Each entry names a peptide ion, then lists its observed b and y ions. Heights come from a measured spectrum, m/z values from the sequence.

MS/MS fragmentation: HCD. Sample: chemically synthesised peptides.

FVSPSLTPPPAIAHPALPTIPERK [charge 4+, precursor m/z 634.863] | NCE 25
602.353: 100 y17(3+)
903.025: 56 y17(2+)
529.309: 35 y4
735.091: 35 y21(3+)
247.144: 30 b2
334.176: 25 b3
854.499: 23 y16(2+)
764.102: 15 y22(3+)
631.345: 12 b6
732.393: 12 b7
265.158: 11 y4(2+)
805.972: 10 y15(2+)
561.338: 10 y10(2+)
570.002: 9 y16(3+)
840.494: 9 y7
953.549: 8 y18(2+)
420.751: 7 y7(2+)
642.393: 7 y5
948.025: 7 b19(2+)
147.113: 5 y1

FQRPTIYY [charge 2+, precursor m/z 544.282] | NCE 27
743.420: 100 b6
182.081: 69 y1
906.483: 62 b7
345.145: 43 y2
453.745: 14 b7(2+)
630.336: 12 b5
432.235: 10 b3
812.430: 8 y6
372.214: 5 b6(2+)
656.329: 3 y5
940.489: 3 y7
276.134: 3 b2
458.229: 1 y3

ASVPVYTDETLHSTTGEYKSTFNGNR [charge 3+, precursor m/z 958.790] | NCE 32
1309.112: 100 y23(2+)
1211.051: 81 y21(2+)
1561.724: 79 y14
1129.520: 78 y20(2+)
795.374: 65 y7
849.895: 58 y15(2+)
906.437: 47 y16(2+)
1021.482: 45 y18(2+)
1086.533: 40 y9
1474.692: 37 y13
923.469: 34 y8
1260.585: 32 y22(2+)
1373.644: 31 y12
175.119: 25 y1

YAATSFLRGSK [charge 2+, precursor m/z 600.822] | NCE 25
483.772: 100 y9(2+)
235.108: 78 b2
966.537: 75 y9
895.500: 63 y8
794.452: 57 y7
519.291: 50 y10(2+)
306.145: 30 b3
707.420: 24 y6
448.253: 19 y8(2+)
560.352: 15 y5
1037.574: 14 y10
407.193: 13 b4
1054.532: 12 b10
447.267: 10 y4
291.166: 9 y3
147.113: 8 y1
910.478: 7 b8
397.730: 3 y7(2+)
527.769: 3 b10(2+)
234.145: 3 y2
494.225: 2 b5
641.293: 1 b6
754.377: 1 b7

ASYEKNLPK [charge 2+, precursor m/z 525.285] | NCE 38
244.166: 100 y2
728.430: 41 y6
599.388: 34 y5
147.113: 26 y1
489.766: 25 y8(2+)
446.250: 22 y7(2+)
159.076: 18 b2
471.293: 18 y4
693.320: 17 b6
357.250: 15 y3
891.493: 13 y7
806.404: 9 b7
451.182: 6 b4
978.525: 5 y8
579.277: 5 b5
322.140: 3 b3
364.719: 2 y6(2+)
300.197: 2 y5(2+)
903.457: 1 b8

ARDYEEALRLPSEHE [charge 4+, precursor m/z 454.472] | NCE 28
526.280: 100 y9(2+)
590.801: 82 y10(2+)
506.236: 71 b4
490.762: 45 y8(2+)
635.278: 40 b5
343.172: 38 b3
285.119: 20 y2
598.247: 16 y5
434.220: 11 y7(2+)
764.321: 10 b6
318.143: 8 b5(2+)
501.194: 6 y4
655.323: 6 y11(2+)
251.101: 5 y4(2+)
299.627: 5 y5(2+)
228.146: 5 b2
552.775: 4 b9(2+)
148.060: 3 y1
414.162: 2 y3
711.331: 2 y6
382.664: 2 b6(2+)
609.317: 2 b10(2+)
351.189: 1 y9(3+)
581.948: 1 y14(3+)
172.090: 1 b3(2+)
835.358: 1 b7
765.881: 1 b13(2+)
253.622: 1 b4(2+)
867.432: 1 y7
418.183: 1 b7(2+)